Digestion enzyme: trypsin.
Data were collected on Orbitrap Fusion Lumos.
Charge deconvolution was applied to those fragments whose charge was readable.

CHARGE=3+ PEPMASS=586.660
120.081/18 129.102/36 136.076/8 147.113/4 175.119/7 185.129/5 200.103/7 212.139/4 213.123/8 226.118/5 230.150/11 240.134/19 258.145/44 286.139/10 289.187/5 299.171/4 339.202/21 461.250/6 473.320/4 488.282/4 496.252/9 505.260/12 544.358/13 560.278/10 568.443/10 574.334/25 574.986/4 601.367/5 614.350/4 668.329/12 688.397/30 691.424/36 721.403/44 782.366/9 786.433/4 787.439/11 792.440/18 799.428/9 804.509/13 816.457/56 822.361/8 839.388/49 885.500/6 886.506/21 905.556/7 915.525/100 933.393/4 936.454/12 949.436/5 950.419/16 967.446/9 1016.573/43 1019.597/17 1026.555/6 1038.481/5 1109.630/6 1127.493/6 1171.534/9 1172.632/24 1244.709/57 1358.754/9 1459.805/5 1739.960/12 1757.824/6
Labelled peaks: 175.12 (y1), 473.32 (y3), 544.36 (y4), 691.42 (y5), 804.51 (y6), 905.56 (y7), 1019.60 (y8), 574.33 (y9^2), 1244.71 (y10), 1358.75 (y11), 1459.81 (y12), 200.10 (b2), 299.17 (b3), 614.35 (y10-NH3^2), 721.40 (y12-H2O^2), 496.25 (b5-H2O), 936.45 (b9-H2O), 120.08 (imm. F)
Best candidate: QAVTNPQNTLFAIK(cam)R 0.70